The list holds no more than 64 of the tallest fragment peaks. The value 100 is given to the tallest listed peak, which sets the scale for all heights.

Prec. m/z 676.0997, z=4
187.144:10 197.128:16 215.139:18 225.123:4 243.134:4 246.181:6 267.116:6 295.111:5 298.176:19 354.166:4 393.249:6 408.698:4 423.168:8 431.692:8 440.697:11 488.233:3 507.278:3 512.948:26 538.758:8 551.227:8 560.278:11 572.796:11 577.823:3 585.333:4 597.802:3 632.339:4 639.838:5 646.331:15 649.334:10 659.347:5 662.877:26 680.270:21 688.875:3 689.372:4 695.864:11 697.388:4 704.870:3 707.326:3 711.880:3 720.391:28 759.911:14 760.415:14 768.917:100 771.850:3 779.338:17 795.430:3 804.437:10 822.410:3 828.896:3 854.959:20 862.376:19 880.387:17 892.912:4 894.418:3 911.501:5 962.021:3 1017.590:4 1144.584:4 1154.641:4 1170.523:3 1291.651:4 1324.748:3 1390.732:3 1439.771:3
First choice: M[+15.9949]FQQEVTITAPN[+0.9840]GLHTRPAAQFVK [99%]
Modifications: oxidation on M1 and deamidation on N12 | Precursor mass error: +0.1 ppm | Explained intensity: 69% | Backbone bonds with an ion: 15 of 23 | Measured neutral mass: 2700.370 Da
Assignments:
187.144 10 internal TI-CO
197.128 16 y3^2+
215.139 18 internal TI
225.123 4 ?
243.134 4 ?
246.181 6 y2
267.116 6 a2
295.111 5 b2
298.176 19 ?
354.166 4 ?
393.249 6 y3
408.698 4 ?
423.168 8 b3
431.692 8 ?
440.697 11 ?
488.233 3 ?
507.278 3 ?
512.948 26 y14^3+
538.758 8 ?
551.227 8 b4
560.278 11 ?
572.796 11 ?
577.823 3 y10^2+
585.333 4 ?
597.802 3 ?
632.339 4 ?
639.838 5 ?
646.331 15 ?
649.334 10 ?
659.347 5 ?
662.877 26 y12^2+
680.270 21 b5
688.875 3 ?
689.372 4 ?
695.864 11 ?
697.388 4 ?
704.870 3 ?
707.326 3 ?
711.880 3 y13-NH3^2+
720.391 28 y13^2+
759.911 14 y14-H2O^2+
760.415 14 y21^3+
768.917 100 y14^2+
771.850 3 ?
779.338 17 b6
795.430 3 y15-H2O^2+
804.437 10 y15^2+
822.410 3 ?
828.896 3 ?
854.959 20 y16^2+
862.376 19 b7-H2O
880.387 17 b7
892.912 4 ?
894.418 3 ?
911.501 5 y17^2+
962.021 3 y18^2+
1017.590 4 y9
1144.584 4 ?
1154.641 4 y10
1170.523 3 ?
1291.651 4 ?
1324.748 3 y12
1390.732 3 ?
1439.771 3 y13

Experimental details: Enzymatic digestion was performed using trypsin. Instrument: Q Exactive HF; fragmentation: HCD.